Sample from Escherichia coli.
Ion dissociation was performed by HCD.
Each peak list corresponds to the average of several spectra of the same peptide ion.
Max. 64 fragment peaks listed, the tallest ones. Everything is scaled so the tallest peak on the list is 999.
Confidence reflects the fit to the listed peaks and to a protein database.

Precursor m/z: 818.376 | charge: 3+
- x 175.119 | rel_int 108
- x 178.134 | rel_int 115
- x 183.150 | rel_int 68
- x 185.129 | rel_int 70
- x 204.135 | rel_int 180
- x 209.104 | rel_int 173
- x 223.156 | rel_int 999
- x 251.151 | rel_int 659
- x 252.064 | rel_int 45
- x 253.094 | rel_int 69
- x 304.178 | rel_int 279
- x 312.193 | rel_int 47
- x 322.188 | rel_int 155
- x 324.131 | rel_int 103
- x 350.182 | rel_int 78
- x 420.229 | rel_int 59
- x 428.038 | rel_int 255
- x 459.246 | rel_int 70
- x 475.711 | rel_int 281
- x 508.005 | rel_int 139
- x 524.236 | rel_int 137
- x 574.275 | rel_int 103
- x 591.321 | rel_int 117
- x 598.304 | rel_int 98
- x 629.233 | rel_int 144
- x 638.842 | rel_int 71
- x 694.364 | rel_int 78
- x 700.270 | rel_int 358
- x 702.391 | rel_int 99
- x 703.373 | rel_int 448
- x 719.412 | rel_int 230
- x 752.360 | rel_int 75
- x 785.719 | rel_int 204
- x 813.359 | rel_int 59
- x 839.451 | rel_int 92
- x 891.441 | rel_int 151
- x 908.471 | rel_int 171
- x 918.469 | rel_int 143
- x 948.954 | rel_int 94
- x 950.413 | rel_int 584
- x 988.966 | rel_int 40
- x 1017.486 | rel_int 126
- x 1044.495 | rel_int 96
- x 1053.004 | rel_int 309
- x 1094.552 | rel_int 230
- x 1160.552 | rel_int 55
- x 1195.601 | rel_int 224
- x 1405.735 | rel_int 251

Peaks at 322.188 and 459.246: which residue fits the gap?
That is a gap of 137.058, so it matches histidine (H) (residue mass 137.059).

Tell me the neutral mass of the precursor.
M = (m/z − 1.00728) × 3 = 2452.106 Da.

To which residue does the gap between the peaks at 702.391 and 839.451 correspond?
The gap is 137.060, which matches histidine (H), residue mass 137.059.

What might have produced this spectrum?
HIAHDFNDPLTWS[Phospho]HNRVEGK, 0.98

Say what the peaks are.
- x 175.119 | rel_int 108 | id ?
- x 178.134 | rel_int 115 | id ?
- x 183.150 | rel_int 68 | id ?
- x 185.129 | rel_int 70 | id internal-IA
- x 204.135 | rel_int 180 | id y2
- x 209.104 | rel_int 173 | id internal-AH
- x 223.156 | rel_int 999 | id a2
- x 251.151 | rel_int 659 | id b2
- x 252.064 | rel_int 45 | id ?
- x 253.094 | rel_int 69 | id internal-HD
- x 304.178 | rel_int 279 | id b3-H2O
- x 312.193 | rel_int 47 | id internal-PLT
- x 322.188 | rel_int 155 | id b3
- x 324.131 | rel_int 103 | id internal-AHD
- x 350.182 | rel_int 78 | id ?
- x 420.229 | rel_int 59 | id y7²⁺
- x 428.038 | rel_int 255 | id ?
- x 459.246 | rel_int 70 | id b4
- x 475.711 | rel_int 281 | id b8²⁺
- x 508.005 | rel_int 139 | id ?
- x 524.236 | rel_int 137 | id b9²⁺
- x 574.275 | rel_int 103 | id b5
- x 591.321 | rel_int 117 | id ?
- x 598.304 | rel_int 98 | id y10-H3PO4²⁺
- x 629.233 | rel_int 144 | id ?
- x 638.842 | rel_int 71 | id ?
- x 694.364 | rel_int 78 | id ?
- x 700.270 | rel_int 358 | id ?
- x 702.391 | rel_int 99 | id y6
- x 703.373 | rel_int 448 | id y12-H3PO4²⁺
- x 719.412 | rel_int 230 | id ?
- x 752.360 | rel_int 75 | id y12²⁺
- x 785.719 | rel_int 204 | id prec-H3PO4³⁺
- x 813.359 | rel_int 59 | id ?
- x 839.451 | rel_int 92 | id y7
- x 891.441 | rel_int 151 | id y15-H3PO4²⁺
- x 908.471 | rel_int 171 | id y8-H3PO4
- x 918.469 | rel_int 143 | id ?
- x 948.954 | rel_int 94 | id y16-H3PO4²⁺
- x 950.413 | rel_int 584 | id b8
- x 988.966 | rel_int 40 | id ?
- x 1017.486 | rel_int 126 | id y17-H3PO4²⁺
- x 1044.495 | rel_int 96 | id ?
- x 1053.004 | rel_int 309 | id y18-H3PO4²⁺
- x 1094.552 | rel_int 230 | id y9-H3PO4
- x 1160.552 | rel_int 55 | id b10
- x 1195.601 | rel_int 224 | id y10-H3PO4
- x 1405.735 | rel_int 251 | id y12-H3PO4

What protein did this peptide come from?
Chaperone protein HtpG (htpG, P0A6Z3), residues 252 to 271.

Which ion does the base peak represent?
mz=223.156; ion=a2; description=the first 2 residues (HI), charge 1+, minus CO